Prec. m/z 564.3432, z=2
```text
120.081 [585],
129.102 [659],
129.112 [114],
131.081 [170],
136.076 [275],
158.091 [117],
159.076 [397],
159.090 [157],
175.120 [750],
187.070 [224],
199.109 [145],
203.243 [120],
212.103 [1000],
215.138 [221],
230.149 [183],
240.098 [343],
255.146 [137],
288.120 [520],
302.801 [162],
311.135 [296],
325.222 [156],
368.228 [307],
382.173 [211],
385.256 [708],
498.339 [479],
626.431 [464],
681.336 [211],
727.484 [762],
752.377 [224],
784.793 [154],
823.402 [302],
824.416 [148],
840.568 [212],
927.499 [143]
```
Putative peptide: TGELTKIPLR 0.99
Monoisotopic mass: 1126.6710 Da
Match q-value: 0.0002
Specificity: one end was not made by the enzyme
Order taken from the database: T1-G2, P8-L9
Fragment matches: 129.112: immonium R, 131.081: a2+, 158.091: y1-NH3+, 159.076: b2+, 175.120: y1+, 187.070: internal GE, 215.138: internal LT, 230.149: internal TK, 288.120: b3+, 368.228: y3-NH3+, 385.256: y3+, 498.339: y4+, 626.431: y5+, 727.484: y6+, 840.568: y7+

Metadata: Conditions of this sample: material: conidial surface peptides (trypsin shaving); medium: potato dextrose agar. Digestion was done with trypsin. Instrument used: Q Exactive HF.